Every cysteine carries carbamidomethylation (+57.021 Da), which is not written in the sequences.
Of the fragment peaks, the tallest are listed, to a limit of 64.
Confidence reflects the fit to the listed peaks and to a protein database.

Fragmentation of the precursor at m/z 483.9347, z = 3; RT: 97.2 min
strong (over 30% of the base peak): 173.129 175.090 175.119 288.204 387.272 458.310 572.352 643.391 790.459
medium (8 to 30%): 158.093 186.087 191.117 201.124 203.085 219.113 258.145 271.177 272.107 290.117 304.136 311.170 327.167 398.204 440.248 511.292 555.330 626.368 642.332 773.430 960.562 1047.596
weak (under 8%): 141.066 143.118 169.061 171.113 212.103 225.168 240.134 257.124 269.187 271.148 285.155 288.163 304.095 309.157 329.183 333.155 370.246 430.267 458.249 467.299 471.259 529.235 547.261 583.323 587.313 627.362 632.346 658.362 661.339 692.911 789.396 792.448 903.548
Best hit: AMSLSGLFANAVLR
Confidence in the match: very high, 99%
Modifications: none
Calculated monoisotopic mass: 1448.7810 Da
Share of listed intensity explained: 81%
Backbone bonds with an ion: 12 of 13
Observed mass: 1448.782 Da
Order not shown by the fragments: A1-M2
Ion assignments: {"y1": 175.12, "y2": 288.20, "y3": 387.27, "y4": 458.31, "y5": 572.35, "y6": 643.39, "y7": 790.46, "y8": 903.55, "y9": 960.56, "y10": 1047.60, "b2": 203.09, "b3": 290.12, "b6": 547.26, "y1-NH3": 158.09, "y2-NH3": 271.18, "y3-NH3": 370.25, "y5-NH3": 555.33, "y6-NH3": 626.37, "y7-NH3": 773.43, "b3-H2O": 272.11, "b7-H2O": 642.33, "b8-H2O": 789.40, "a2": 175.09, "GL-CO internal": 143.12, "GL internal": 171.11, "SL-CO internal": 173.13, "AN internal": 186.09, "FA-CO internal": 191.12, "SL internal": 201.12, "FA internal": 219.11, "LSG-H2O internal": 240.13, "ANA internal": 257.12, "LSG internal": 258.15, "NAV internal": 285.16, "FAN internal": 333.16}

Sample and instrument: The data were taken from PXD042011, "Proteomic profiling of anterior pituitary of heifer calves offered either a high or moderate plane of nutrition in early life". The sample was obtained from Bos taurus. Recorded for this sample: material: anterior pituitary; time: 21 weeks of age. Proteolysis was carried out with trypsin. Run on Q Exactive HF, fragmented with HCD.